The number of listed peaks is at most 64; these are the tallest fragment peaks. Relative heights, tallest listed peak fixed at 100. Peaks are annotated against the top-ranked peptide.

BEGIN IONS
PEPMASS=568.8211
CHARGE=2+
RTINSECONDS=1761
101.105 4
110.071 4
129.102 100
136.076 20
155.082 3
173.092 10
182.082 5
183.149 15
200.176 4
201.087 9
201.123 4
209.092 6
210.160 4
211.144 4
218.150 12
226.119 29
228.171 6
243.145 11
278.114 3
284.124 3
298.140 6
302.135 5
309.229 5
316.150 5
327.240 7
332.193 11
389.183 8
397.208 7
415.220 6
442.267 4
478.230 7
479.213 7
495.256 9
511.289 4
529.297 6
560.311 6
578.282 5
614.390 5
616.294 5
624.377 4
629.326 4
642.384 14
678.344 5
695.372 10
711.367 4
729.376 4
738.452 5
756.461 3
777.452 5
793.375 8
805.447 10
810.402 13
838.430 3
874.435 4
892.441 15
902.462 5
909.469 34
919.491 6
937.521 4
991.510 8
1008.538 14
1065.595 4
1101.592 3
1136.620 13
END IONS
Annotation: [(136.076, "imm Y"), (200.176, "a2"), (201.123, "y2-NH3"), (210.160, "b2-H2O"), (211.144, "b2-NH3"), (218.150, "y2"), (228.171, "b2"), (243.145, "internal-NK"), (278.114, "internal-YN"), (284.124, "internal-VDS-H2O"), (298.140, "internal-DSL-H2O"), (302.135, "internal-VDS"), (309.229, "b3-H2O"), (316.150, "internal-DSL"), (327.240, "b3"), (332.193, "y3"), (415.220, "internal-VDSL"), (442.267, "b4"), (478.230, "y4-NH3"), (479.213, "internal-DSLY"), (495.256, "y4"), (511.289, "b5-H2O"), (529.297, "b5"), (560.311, "p-NH3²⁺"), (614.390, "a6"), (624.377, "b6-H2O"), (642.384, "b6"), (678.344, "y6-NH3"), (695.372, "y6"), (777.452, "a7"), (793.375, "y7-NH3"), (805.447, "b7"), (810.402, "y7"), (892.441, "y8-NH3"), (902.462, "b8-NH3"), (909.469, "y8"), (919.491, "b8"), (991.510, "y9-NH3"), (1008.538, "y9")]
Assignment: KVVDSLYNKA
ID confidence: 99%
Competing matches: -
Chemical formula: C51H85N13O16 | Theoretical neutral mass: 1135.6237 Da | Precursor error: +3.4 ppm | Share of listed intensity explained: 55% | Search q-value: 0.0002 | Protein: 26S proteasome non-ATPase regulatory subunit 11 (PSMD11, O00231) | Organism: Homo sapiens | Precursor neutral mass: 1135.628 Da | Order taken from the database: K9-A10

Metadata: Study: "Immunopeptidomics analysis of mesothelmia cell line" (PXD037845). Taxon: Homo sapiens. Measurement was carried out with no protease digestion. Measurements were performed with Orbitrap Fusion as the instrument.